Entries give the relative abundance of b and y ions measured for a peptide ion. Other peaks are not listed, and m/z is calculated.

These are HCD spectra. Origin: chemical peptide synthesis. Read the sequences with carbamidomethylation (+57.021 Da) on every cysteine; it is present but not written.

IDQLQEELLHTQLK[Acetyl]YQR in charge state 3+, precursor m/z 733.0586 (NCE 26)
[175.119,3] <y1>
[229.118,17] <b2>
[303.178,2] <y2>
[357.177,45] <b3>
[466.241,3] <y3>
[470.261,9] <b4>
[558.301,14] <y8^2+>
[598.320,2] <b5>
[614.844,7] <y9^2+>
[636.346,3] <y4>
[671.385,13] <y10^2+>
[735.907,26] <y11^2+>
[749.430,3] <y5>
[800.428,66] <y12^2+>
[864.457,100] <y13^2+>
[877.489,7] <y6>
[920.999,88] <y14^2+>
[969.489,2] <b8>
[978.537,18] <y7>
[985.029,31] <y15^2+>
[1042.542,77] <y16^2+>
[1115.596,14] <y8>
[1228.680,5] <y9>
[1341.764,2] <y10>

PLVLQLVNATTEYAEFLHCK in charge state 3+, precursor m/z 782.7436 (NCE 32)
[147.113,5] <y1>
[211.144,100] <b2>
[307.143,30] <y2>
[310.213,63] <b3>
[423.297,21] <b4>
[444.202,47] <y3>
[534.253,10] <y8^2+>
[551.355,36] <b5>
[557.286,8] <y4>
[649.298,5] <y10^2+>
[664.439,29] <b6>
[704.355,19] <y5>
[763.508,25] <b7>
[792.362,7] <y13^2+>
[833.397,32] <y6>
[841.896,6] <y14^2+>
[904.435,50] <y7>
[948.588,19] <b9>
[1019.009,10] <y17^2+>
[1067.498,54] <y8>
[1196.541,27] <y9>
[1297.588,33] <y10>
[1398.636,22] <y11>
[1583.716,7] <y13>

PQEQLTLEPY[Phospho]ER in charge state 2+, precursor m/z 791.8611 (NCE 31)
[175.119,18] <y1>
[226.119,58] <b2>
[304.162,4] <y2>
[355.161,42] <b3>
[483.220,36] <b4>
[596.304,15] <b5>
[644.244,100] <y4>
[697.352,8] <b6>
[773.287,8] <y5>
[810.436,2] <b7>
[886.371,37] <y6>
[939.478,6] <b8>
[987.418,87] <y7>
[1100.502,35] <y8>
[1228.561,2] <y9>
[1357.604,21] <y10>
[1485.662,2] <y11>

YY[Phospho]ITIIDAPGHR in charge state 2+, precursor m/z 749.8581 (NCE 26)
[175.119,5] <y1>
[369.199,3] <y3>
[407.100,59] <b2>
[466.252,35] <y4>
[490.270,2] <y9^2+>
[520.184,40] <b3>
[537.289,41] <y5>
[546.812,4] <y10^2+>
[621.232,37] <b4>
[652.316,55] <y6>
[668.326,4] <y11^2+>
[734.316,23] <b5>
[765.400,100] <y7>
[847.400,9] <b6>
[878.484,30] <y8>
[962.427,5] <b7>
[979.532,44] <y9>
[1033.464,3] <b8>
[1092.616,25] <y10>
[1324.597,2] <b11>
[1335.646,2] <y11>

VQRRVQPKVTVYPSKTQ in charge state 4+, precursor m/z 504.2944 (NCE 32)
[147.076,5] <y1>
[248.124,6] <y2>
[280.656,37] <y5^2+>
[362.187,9] <y6^2+>
[376.219,8] <y3>
[398.247,11] <b10^3+>
[431.270,12] <b11^3+>
[463.251,16] <y4>
[485.625,9] <b12^3+>
[546.343,2] <b9^2+>
[560.304,100] <y5>
[589.684,1] <b15^3+>
[596.867,39] <b10^2+>
[623.367,2] <b16^3+>
[646.401,40] <b11^2+>
[723.367,16] <y6>
[727.933,20] <b12^2+>
[822.436,2] <y7>

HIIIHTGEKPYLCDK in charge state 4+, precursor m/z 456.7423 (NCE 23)
[251.150,14] <b2>
[307.692,43] <b5^2+>
[364.234,14] <b3>
[398.189,43] <y6^2+>
[449.884,14] <y11^3+>
[477.318,43] <b4>
[515.296,14] <b9^2+>
[525.273,14] <y13^3+>
[535.254,14] <y4>
[555.268,29] <y9^2+>
[559.952,43] <b14^3+>
[562.968,29] <y14^3+>
[605.792,100] <y10^2+>